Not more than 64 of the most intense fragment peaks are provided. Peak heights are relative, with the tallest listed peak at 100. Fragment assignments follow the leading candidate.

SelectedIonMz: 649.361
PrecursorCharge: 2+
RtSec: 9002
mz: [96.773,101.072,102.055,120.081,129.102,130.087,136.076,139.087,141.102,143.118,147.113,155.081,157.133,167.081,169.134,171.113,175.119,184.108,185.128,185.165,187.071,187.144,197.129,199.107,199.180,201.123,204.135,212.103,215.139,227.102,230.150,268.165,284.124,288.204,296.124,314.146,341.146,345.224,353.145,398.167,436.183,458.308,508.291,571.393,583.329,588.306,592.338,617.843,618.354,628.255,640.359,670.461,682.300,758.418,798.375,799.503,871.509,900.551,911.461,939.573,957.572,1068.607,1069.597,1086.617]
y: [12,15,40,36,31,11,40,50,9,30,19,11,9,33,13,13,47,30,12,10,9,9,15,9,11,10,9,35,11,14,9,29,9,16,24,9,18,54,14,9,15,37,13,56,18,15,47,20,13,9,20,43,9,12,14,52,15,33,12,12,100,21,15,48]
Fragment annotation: {"102.055": "immonium E", "143.118": "int(LG-28)", "171.113": "int(LG)", "175.119": "y1", "184.108": "a2", "187.071": "int(EG)", "199.107": "int(PE-28)", "212.103": "b2", "227.102": "int(PE)", "284.124": "int(PEG)", "288.204": "y2", "341.146": "b3", "345.224": "y3", "398.167": "b4", "458.308": "y4", "571.393": "y5", "583.329": "y11-18(2+)", "592.338": "y11(2+)", "628.255": "b6", "640.359": "p-18(2+)", "670.461": "y6", "799.503": "y7", "900.551": "y8", "957.572": "y9", "1068.607": "y10-18", "1069.597": "y10-17", "1086.617": "y10"}
Peptide: (+57.02)-GPEGTEVILGLR (0.85)
Explained intensity: 58%

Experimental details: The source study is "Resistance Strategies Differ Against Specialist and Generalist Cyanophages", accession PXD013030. The sample: organism: Synechococcus; treatment: cyanophage infection. The digesting enzyme was trypsin. The mass spectrometer used was Q Exactive, with HCD as the fragmentation method.